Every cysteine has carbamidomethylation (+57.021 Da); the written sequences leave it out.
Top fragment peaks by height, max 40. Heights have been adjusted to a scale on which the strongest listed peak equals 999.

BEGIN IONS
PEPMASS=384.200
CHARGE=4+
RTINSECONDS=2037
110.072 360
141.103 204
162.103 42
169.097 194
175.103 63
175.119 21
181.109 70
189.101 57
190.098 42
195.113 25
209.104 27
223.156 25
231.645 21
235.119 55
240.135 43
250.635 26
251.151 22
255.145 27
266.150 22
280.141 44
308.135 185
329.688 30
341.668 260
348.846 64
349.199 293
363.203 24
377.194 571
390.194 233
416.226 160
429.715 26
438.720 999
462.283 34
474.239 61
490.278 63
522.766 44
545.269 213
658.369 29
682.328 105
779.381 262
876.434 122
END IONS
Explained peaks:
175.119	y1
416.226	y4
545.269	y5
682.328	y6
341.668	y6^2
779.381	y7
390.194	y7^2
876.434	y8
438.720	y8^2
474.239	y9^2
522.766	y10^2
348.846	y10^3
169.097	b2
240.135	b3
377.194	b4
189.101	b4^2
490.278	b5
658.369	b7
329.688	b7^2
255.145	y2-17
429.715	y8-18^2
141.103	a2
349.199	a4
462.283	a5
181.109	int(AH-28)
195.113	int(PP)
209.104	int(AH)
223.156	int(HI-28)
235.119	int(PH)
251.151	int(HI)
266.150	int(PAP)
280.141	int(AAH)
363.203	int(PAPP)
110.072	imm(H)
Match: PAAHIPAPPHEGSPR, probability 90%
Modified residues: none
Molecular formula: C68H104N22O19
Theoretical neutral mass: 1532.7848 Da
Cleavages seen: 11 of 14
Organism: Homo sapiens
Residues whose order the peaks leave open: P1-A2, G12-P14

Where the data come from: Sample species: Homo sapiens. Sample conditions: strain: U2OS; material: cells; method: Q Exactive HF; fraction: F2. Fragmentation method: HCD.